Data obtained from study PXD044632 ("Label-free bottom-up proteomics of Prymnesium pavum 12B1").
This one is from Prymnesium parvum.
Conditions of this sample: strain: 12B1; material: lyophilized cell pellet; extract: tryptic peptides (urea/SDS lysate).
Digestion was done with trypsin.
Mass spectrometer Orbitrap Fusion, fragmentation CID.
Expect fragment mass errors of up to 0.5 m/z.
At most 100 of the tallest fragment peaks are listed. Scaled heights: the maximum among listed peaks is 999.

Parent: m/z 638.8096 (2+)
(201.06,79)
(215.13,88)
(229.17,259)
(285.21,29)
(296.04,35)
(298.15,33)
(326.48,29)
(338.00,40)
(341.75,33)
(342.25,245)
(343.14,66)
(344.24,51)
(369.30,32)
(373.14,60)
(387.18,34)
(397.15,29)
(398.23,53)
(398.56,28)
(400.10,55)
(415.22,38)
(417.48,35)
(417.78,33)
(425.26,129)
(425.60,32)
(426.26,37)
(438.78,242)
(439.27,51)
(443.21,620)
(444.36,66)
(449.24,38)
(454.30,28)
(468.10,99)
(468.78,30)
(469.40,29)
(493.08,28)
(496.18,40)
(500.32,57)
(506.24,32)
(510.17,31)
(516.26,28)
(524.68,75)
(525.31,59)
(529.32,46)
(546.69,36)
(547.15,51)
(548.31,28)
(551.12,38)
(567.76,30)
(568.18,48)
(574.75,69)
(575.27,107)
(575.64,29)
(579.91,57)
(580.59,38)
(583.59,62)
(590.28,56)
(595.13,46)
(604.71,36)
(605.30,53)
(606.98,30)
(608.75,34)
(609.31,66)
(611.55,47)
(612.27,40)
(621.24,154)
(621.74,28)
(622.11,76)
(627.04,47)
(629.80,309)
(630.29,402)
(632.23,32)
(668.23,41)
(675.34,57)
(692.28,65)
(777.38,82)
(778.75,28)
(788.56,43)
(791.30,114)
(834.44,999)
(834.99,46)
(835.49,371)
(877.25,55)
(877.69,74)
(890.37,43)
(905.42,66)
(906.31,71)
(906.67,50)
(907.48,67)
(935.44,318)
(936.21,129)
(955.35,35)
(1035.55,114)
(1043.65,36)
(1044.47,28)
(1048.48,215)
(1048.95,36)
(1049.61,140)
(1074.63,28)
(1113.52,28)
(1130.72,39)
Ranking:
  VELTPQC(cam)GGTSK (confidence 0.99)
Modified residues: carbamidomethylation on C7
Molecular formula: C52H89N15O20S
Cleavages seen: 5 of 11
Source protein: Large ribosomal subunit protein uL6 alpha-beta domain-containing protein (AB1Y20_015995, A0AB34JYA5)
Position in protein: 145-156
Measured neutral mass: 1275.605 Da
Order not shown by the fragments: V1-E2, P5-Q6, G8-K12
Ion assignments: a2 at 201.06 | b2 at 229.17 | b3 at 342.25 | b4-H2O at 425.26 | b4 at 443.21 | b4 isotope at 444.36 | y5 at 449.24 | y9(2+) at 468.10 | y6 at 609.31 | parent-H2O(2+) at 630.29 | y8 at 834.44 | y9 at 935.44 | y10 at 1048.48 | b11-NH3 at 1113.52